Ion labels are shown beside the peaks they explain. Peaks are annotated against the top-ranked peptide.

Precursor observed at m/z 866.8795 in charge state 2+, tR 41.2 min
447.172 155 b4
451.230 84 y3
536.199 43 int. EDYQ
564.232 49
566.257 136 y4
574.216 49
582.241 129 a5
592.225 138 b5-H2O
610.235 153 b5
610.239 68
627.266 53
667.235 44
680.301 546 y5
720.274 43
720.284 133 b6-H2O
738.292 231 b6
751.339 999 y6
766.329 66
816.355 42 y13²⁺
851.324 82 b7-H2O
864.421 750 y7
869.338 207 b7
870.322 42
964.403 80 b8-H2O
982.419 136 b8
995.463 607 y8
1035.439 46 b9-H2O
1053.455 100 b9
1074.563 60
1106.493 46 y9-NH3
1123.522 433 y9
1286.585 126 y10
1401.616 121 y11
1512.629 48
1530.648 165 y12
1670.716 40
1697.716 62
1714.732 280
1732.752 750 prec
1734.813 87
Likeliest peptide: TTEDYQMLANDFER (confident)
Molecular formula: C73H109N19O28S
Calculated monoisotopic mass: 1731.7410 Da
Backbone bonds with an ion: 11 of 13
Stretches of unproven order: F12-R14

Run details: Taxon: Chryseobacterium nematophagum. Digestion enzyme: trypsin. Acquired on timsTOF HT.